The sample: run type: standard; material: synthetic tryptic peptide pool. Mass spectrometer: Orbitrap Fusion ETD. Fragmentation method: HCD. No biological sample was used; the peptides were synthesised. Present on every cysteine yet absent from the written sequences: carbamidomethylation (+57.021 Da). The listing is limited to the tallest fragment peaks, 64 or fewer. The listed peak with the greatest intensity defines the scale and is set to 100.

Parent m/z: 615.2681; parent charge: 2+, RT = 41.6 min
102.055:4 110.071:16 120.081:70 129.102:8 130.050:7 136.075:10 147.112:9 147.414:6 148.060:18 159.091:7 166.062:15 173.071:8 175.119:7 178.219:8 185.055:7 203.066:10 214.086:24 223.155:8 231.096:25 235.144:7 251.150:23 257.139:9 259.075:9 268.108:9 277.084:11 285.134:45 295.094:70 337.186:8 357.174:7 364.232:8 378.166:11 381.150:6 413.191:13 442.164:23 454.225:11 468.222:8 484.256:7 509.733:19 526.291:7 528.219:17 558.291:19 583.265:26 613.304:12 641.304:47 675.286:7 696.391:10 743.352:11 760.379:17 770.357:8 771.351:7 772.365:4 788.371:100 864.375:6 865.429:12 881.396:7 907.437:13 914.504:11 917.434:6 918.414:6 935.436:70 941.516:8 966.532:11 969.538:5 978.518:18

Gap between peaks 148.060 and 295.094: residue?
With a residue mass of 147.035, methionine (M) with oxidation matches the gap of 147.034.

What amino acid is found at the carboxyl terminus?
E = glutamate.

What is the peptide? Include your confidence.
* FHQDLFFM[+15.9949]E | 0.99

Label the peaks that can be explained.
* 102.055 = imm. E
* 110.071 = imm. H
* 120.081 = imm. F
* 130.050 = y1-H2O
* 148.060 = y1
* 231.096 = y2-CH4SO
* 257.139 = a2
* 277.084 = y2-H2O
* 285.134 = b2
* 295.094 = y2
* 357.174 = internal QDL
* 378.166 = y3-CH4SO
* 381.150 = internal HQD
* 413.191 = b3
* 442.164 = y3
* 468.222 = b7++
* 528.219 = b4
* 583.265 = precursor-CH4SO++
* 613.304 = a5
* 641.304 = b5
* 760.379 = a6
* 770.357 = b6-H2O
* 771.351 = b6-NH3
* 772.365 = b6-NH3 isotope
* 788.371 = b6
* 881.396 = y7-CH4SO
* 907.437 = a7
* 917.434 = b7-H2O
* 918.414 = b7-NH3
* 935.436 = b7

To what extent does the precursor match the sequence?
That is an error of -0.5 ppm, since the calculated m/z is 615.2684.